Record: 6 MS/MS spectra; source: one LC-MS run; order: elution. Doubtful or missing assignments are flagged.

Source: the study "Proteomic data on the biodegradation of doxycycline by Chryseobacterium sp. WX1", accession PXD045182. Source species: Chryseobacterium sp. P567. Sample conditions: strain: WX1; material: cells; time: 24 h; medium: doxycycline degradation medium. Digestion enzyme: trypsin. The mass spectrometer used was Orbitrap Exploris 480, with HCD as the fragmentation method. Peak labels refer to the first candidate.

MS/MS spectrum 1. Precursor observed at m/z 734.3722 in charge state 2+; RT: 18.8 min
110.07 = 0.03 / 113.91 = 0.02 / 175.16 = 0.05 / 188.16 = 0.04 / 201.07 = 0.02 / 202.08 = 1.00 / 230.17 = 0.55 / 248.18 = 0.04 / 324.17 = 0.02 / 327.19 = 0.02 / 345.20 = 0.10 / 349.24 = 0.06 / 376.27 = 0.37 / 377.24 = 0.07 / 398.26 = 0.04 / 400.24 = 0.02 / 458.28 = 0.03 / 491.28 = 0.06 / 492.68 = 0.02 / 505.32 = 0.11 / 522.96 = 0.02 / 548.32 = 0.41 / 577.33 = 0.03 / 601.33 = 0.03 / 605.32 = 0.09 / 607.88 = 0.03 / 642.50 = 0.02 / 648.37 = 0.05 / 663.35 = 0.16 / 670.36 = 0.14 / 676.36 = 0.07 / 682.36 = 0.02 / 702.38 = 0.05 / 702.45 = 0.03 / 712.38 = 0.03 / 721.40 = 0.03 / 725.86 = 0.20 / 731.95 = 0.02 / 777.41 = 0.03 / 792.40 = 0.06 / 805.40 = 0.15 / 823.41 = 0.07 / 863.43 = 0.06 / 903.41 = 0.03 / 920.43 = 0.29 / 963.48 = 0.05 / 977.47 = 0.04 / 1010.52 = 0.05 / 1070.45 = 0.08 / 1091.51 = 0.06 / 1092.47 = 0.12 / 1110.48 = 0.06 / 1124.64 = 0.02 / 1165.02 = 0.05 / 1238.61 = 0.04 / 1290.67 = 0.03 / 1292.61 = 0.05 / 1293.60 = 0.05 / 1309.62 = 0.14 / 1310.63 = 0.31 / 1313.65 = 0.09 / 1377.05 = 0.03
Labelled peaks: 376.27 is y1; 548.32 is y3; 663.35 is y4; 792.40 is y5; 863.43 is y6; 977.47 is y7; 1091.51 is y8; 377.24 is b1; 491.28 is b2; 605.32 is b3; 676.36 is b4; 805.40 is b5; 920.43 is b6; 1092.47 is b8; 903.41 is b6-NH3; 349.24 is a1; 577.33 is a3; 777.41 is a5; 725.86 is precursor-NH3^2+; 230.17 is tag ion
Proposed sequence: (+229.16)-FNNAEDGDK(+229.16), 0.90
Mods: a TMT 6/10/11-plex tag on the N-terminus and a TMT 6/10/11-plex tag on K9 | Bonds covered: 7 of 8 | Source protein: Ribonuclease R (rnr, A0AAD0YXZ3) | Location: 185-193 | Observed mass: 1466.730 Da | Order taken from the database: G7-D8

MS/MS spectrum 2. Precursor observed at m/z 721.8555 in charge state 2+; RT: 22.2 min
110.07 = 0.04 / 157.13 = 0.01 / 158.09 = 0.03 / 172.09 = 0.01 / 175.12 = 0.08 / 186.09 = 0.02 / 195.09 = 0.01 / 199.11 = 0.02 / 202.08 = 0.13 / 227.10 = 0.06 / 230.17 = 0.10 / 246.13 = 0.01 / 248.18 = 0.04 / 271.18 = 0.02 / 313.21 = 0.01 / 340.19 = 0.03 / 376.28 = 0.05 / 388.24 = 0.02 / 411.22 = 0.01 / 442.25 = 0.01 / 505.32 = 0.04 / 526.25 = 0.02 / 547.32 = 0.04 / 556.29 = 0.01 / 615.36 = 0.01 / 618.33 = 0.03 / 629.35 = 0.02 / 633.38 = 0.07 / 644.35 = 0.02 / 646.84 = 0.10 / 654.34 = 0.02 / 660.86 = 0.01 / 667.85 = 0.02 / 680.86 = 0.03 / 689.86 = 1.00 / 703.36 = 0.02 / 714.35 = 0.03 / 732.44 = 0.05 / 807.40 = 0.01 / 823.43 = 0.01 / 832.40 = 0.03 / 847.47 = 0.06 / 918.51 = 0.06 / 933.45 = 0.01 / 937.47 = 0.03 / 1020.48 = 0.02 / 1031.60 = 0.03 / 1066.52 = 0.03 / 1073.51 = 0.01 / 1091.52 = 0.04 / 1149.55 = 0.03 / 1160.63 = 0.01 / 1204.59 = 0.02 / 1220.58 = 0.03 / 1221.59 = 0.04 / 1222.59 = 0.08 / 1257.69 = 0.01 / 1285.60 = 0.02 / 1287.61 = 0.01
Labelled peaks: 175.12 is y1; 547.32 is y5; 823.43 is y7; 937.47 is y8; 1066.52 is y9; 158.09 is y1-NH3; 271.18 is y2-NH3; 442.25 is b2-CH4SO; 556.29 is b3-CH4SO; 703.36 is b4-CH4SO; 832.40 is b5-CH4SO; 933.45 is b6-CH4SO; 1020.48 is b7-CH4SO; 1091.52 is b8-CH4SO; 689.86 is precursor-CH4SO^2+; 230.17 is tag ion
Proposed sequence: (+229.16)-M(+15.99)ENFETSAIR, 0.70
Observed mass: 1441.696 Da

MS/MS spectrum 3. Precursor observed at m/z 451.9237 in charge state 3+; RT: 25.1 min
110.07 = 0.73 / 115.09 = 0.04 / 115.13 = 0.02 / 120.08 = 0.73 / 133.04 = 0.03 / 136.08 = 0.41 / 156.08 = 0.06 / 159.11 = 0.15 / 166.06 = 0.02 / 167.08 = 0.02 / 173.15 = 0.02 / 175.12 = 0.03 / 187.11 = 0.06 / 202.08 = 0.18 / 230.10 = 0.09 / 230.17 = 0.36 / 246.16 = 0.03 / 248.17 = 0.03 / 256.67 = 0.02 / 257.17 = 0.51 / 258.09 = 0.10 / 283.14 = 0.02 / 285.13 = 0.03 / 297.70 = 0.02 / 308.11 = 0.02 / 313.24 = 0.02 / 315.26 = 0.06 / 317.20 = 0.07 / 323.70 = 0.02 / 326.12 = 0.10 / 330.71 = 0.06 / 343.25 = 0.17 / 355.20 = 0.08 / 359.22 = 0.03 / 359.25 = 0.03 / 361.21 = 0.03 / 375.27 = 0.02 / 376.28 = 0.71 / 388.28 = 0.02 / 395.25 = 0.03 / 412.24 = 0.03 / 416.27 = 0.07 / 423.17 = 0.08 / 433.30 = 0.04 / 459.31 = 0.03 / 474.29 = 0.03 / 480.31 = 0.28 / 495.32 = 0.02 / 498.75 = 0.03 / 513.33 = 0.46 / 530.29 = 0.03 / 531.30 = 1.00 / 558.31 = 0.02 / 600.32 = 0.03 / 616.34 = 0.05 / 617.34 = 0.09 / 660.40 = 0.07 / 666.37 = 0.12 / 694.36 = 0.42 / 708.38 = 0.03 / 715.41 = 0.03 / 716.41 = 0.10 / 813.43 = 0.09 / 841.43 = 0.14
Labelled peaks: 376.28 is y1; 513.33 is y2; 257.17 is y2^2+; 660.40 is y3; 330.71 is y3^2+; 412.24 is y4^2+; 317.20 is b1; 416.27 is b2; 531.30 is b3; 694.36 is b4; 841.43 is b5; 359.25 is y1-NH3; 495.32 is y2-H2O; 388.28 is a2; 666.37 is a4; 813.43 is a5; 285.13 is int. FH; 110.07 is imm H; 120.08 is imm F; 136.08 is imm Y; 230.17 is tag ion
Proposed sequence: (+229.16)-SVDYFHK(+229.16), 0.99
Mods: a TMT 6/10/11-plex tag on the N-terminus and a TMT 6/10/11-plex tag on K7 | Bonds covered: 6 of 6 | Observed mass: 1352.749 Da | Order taken from the database: none

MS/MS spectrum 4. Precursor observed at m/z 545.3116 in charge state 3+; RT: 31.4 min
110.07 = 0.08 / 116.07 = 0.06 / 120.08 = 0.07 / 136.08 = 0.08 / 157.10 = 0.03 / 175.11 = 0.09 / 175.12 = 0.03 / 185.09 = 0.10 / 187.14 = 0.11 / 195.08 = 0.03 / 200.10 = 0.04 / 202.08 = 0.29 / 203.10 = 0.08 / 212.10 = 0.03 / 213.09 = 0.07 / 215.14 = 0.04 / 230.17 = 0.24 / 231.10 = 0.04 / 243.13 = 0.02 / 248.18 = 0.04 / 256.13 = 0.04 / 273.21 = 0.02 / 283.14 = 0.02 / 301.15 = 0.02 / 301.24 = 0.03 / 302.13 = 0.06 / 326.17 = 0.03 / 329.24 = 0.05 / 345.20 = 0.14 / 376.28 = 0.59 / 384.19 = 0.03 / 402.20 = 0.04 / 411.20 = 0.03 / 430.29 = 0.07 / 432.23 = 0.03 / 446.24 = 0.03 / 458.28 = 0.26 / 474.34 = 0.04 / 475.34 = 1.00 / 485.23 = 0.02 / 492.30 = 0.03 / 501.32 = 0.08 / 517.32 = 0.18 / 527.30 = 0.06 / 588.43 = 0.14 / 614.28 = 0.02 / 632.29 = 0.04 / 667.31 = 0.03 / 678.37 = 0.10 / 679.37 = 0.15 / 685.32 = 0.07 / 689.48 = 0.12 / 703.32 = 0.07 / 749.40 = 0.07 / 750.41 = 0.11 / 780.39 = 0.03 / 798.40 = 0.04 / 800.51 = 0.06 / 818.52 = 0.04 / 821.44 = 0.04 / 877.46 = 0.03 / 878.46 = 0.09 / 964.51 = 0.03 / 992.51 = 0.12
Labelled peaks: 376.28 is y1; 475.34 is y2; 588.43 is y3; 689.48 is y4; 818.52 is y5; 203.10 is b2; 402.20 is b4; 632.29 is b6; 703.32 is b7; 800.51 is y5-H2O; 185.09 is b2-H2O; 256.13 is b3-H2O; 384.19 is b4-H2O; 485.23 is b5-H2O; 614.28 is b6-H2O; 685.32 is b7-H2O; 798.40 is b8-H2O; 175.11 is a2; 187.14 is int. TI-CO; 200.10 is int. AQ; 213.09 is int. TE-H2O; 215.14 is int. TI; 231.10 is int. TE; 243.13 is int. LE; 283.14 is int. TAQ-H2O; 301.15 is int. TAQ; 302.13 is int. TEA; 230.17 is tag ion
Proposed sequence: TTAQTEALETIVK(+229.16), 0.99
Mods: a TMT 6/10/11-plex tag on K13 | Bonds covered: 9 of 12 | Source protein: Adenylate kinase (adk, A0A411DQV6) | Location: 90-102 | Observed mass: 1632.913 Da | Order taken from the database: A3-Q4, T5-E6

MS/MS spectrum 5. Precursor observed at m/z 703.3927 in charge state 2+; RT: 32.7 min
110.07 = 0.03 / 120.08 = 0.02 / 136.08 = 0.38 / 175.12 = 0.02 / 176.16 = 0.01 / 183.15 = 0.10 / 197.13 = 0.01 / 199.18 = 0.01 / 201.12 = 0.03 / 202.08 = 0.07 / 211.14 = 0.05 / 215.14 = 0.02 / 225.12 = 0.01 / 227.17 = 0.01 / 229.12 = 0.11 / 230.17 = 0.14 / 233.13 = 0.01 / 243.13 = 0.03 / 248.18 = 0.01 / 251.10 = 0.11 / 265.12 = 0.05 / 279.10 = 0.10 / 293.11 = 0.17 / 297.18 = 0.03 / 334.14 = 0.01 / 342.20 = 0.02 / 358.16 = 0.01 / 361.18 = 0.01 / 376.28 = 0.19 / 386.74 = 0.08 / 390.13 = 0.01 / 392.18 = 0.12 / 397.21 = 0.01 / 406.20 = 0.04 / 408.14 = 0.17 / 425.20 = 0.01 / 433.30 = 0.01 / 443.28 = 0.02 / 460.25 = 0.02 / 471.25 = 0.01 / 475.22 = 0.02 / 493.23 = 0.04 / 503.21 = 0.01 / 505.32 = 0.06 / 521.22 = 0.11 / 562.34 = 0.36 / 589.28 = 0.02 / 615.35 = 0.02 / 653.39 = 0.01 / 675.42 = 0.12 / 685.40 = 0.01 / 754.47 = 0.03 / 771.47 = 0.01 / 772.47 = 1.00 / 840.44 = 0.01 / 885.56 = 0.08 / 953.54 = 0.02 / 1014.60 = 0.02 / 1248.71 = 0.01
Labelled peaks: 376.28 is y1; 505.32 is y2; 562.34 is y3; 675.42 is y4; 772.47 is y5; 386.74 is y5^2+; 885.56 is y6; 443.28 is y6^2+; 1014.60 is y7; 229.12 is b2; 392.18 is b3; 521.22 is b4; 754.47 is y5-H2O; 503.21 is b4-H2O; 201.12 is a2; 493.23 is a4; 183.15 is int. LP-CO; 211.14 is int. LP; 215.14 is int. EL-CO; 225.12 is int. EL-H2O; 243.13 is int. EL; 251.10 is int. DY-CO; 265.12 is int. YE-CO; 279.10 is int. DY; 293.11 is int. YE; 390.13 is int. DYE-H2O; 397.21 is int. PIGE; 406.20 is int. YEL; 408.14 is int. DYE; 136.08 is imm Y; 230.17 is tag ion
Proposed sequence: IDYELPIGEK(+229.16), 0.99
Mods: a TMT 6/10/11-plex tag on K10 | Bonds covered: 8 of 9 | Source protein: TonB-dependent receptor (EU348_09535, A0A411DM21) | Location: 464-473 | Observed mass: 1404.771 Da | Order taken from the database: I1-D2

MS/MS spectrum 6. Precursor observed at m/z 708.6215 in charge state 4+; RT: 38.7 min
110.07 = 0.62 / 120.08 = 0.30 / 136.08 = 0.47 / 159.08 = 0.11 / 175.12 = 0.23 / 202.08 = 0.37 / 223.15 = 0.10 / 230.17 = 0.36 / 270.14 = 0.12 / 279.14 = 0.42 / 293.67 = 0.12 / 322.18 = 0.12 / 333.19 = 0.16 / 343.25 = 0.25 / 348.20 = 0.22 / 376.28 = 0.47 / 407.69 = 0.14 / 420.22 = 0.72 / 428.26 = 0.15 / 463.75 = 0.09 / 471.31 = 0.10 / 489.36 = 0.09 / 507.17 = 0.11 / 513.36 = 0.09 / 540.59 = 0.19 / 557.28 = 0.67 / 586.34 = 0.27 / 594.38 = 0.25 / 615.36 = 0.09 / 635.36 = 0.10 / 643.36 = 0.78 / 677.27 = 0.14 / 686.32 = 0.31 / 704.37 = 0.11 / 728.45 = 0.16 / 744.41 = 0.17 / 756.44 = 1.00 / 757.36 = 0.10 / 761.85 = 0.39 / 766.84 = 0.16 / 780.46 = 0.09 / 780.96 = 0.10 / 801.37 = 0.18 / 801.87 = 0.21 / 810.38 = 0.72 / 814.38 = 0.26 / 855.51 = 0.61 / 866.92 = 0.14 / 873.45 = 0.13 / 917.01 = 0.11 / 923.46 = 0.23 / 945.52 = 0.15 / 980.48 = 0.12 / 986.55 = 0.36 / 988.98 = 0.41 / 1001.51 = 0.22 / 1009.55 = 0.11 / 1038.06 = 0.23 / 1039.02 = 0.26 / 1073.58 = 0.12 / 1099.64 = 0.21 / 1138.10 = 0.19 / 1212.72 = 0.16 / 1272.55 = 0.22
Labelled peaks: 761.85 is y15^2+; 810.38 is y16^2+; 540.59 is y16^3+; 866.92 is y17^2+; 923.46 is y18^2+; 988.98 is y19^2+; 343.25 is b1; 471.31 is b2; 586.34 is b3; 643.36 is b4; 756.44 is b5; 855.51 is b6; 986.55 is b7; 1099.64 is b8; 1212.72 is b9; 428.26 is y4-H2O; 801.37 is y16-H2O^2+; 801.87 is y16-NH3^2+; 980.48 is y19-NH3^2+; 615.36 is a4; 728.45 is a5; 704.37 is precursor-NH3^4+; 159.08 is int. SA; 348.20 is int. LPH; 110.07 is imm H; 230.17 is tag ion
Proposed sequence: (+229.16)-IQDGLVMLLPHGSEGQGAEHSSARL, 0.90
Mods: a TMT 6/10/11-plex tag on the N-terminus | Bonds covered: 10 of 24 | Observed mass: 2830.457 Da | Order taken from the database: H11-L25